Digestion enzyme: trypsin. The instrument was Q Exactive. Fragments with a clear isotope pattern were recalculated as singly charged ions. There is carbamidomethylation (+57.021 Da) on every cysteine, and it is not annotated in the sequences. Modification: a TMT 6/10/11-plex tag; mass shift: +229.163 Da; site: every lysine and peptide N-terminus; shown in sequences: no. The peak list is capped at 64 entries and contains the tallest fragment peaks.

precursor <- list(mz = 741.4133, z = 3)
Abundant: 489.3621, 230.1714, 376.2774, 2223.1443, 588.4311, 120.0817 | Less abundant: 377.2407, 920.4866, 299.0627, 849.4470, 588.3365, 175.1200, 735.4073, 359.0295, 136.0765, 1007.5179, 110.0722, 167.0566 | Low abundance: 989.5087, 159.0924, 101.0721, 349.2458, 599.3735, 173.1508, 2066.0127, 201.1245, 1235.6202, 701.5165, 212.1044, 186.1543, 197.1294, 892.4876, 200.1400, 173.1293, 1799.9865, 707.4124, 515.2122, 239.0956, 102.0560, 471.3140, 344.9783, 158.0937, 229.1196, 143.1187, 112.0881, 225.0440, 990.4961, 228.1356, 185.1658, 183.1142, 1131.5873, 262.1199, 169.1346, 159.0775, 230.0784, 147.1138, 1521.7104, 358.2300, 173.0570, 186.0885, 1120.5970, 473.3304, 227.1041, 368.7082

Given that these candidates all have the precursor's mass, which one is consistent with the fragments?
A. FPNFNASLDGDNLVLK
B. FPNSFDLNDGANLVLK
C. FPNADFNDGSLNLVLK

Choice A (FPNFNASLDGDNLVLK). The b and y ion matches total 13 for A, 7 for B and 7 for C.

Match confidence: 99%
Labelled peaks: 120.0817 (Imm-F) | 158.0937 (int. NA-CO) | 159.0775 (int. AS) | 173.0570 (int. DG) | 173.1293 (int. SL-CO) | 183.1142 (int. SL-H2O) | 186.0885 (int. NA) | 200.1400 (int. NL-CO) | 201.1245 (int. SL) | 212.1044 (int. PN) | 228.1356 (int. NL) | 229.1196 (int. LD) | 230.0784 (int. DN) | 230.1714 (intact tag) | 262.1199 (int. NF) | 349.2458 (a1) | 376.2774 (y1) | 377.2407 (b1) | 489.3621 (y2) | 588.3365 (b3) | 588.4311 (y3) | 701.5165 (y4) | 707.4124 (a4) | 735.4073 (b4) | 849.4470 (b5) | 892.4876 (a6) | 920.4866 (b6) | 989.5087 (b7-H2O) | 990.4961 (b7-NH3) | 1007.5179 (b7) | 1120.5970 (b8) | 1235.6202 (b9) | 1521.7104 (b12)